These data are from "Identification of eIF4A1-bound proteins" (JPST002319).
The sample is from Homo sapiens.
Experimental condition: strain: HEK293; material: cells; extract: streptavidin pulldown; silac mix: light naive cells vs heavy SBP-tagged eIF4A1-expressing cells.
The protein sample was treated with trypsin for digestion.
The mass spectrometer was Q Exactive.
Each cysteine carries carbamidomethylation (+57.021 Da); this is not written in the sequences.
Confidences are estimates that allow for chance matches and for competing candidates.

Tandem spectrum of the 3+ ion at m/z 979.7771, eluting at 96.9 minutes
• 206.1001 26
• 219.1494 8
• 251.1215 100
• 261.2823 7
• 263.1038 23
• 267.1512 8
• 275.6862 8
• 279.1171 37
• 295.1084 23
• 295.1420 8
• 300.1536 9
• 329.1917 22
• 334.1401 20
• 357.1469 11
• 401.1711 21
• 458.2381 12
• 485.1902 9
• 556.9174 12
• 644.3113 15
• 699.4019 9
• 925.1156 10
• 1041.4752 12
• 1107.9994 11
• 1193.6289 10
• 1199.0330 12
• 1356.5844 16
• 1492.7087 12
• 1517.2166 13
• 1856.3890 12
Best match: MFFDALYDEDVVK(+8)EDAFYSWESSK(+8)
Certainty: strong, 90%
Runners-up: nothing close
Modifications: a heavy SILAC label on K13 and a heavy SILAC label on K24 | Calculated monoisotopic mass: 2936.3073 Da | Precursor mass error: +0.7 ppm | Share of listed intensity explained: 59% | Backbone bonds with an ion: 7 of 23 | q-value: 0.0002
Peak annotations:
• 206.1001 26 [unknown]
• 219.1494 8 [unknown]
• 251.1215 100 [a2]
• 261.2823 7 [unknown]
• 263.1038 23 [int FD]
• 267.1512 8 [int FF-28]
• 275.6862 8 [unknown]
• 279.1171 37 [b2]
• 295.1084 23 [unknown]
• 295.1420 8 [int FF]
• 300.1536 9 [int DAL]
• 329.1917 22 [y3]
• 334.1401 20 [int FDA]
• 357.1469 11 [unknown]
• 401.1711 21 [unknown]
• 458.2381 12 [y4]
• 485.1902 9 [unknown]
• 556.9174 12 [unknown]
• 644.3113 15 [y5]
• 699.4019 9 [unknown]
• 925.1156 10 [unknown]
• 1041.4752 12 [y8]
• 1107.9994 11 [unknown]
• 1193.6289 10 [unknown]
• 1199.0330 12 [unknown]
• 1356.5844 16 [y11]
• 1492.7087 12 [y12]
• 1517.2166 13 [unknown]
• 1856.3890 12 [unknown]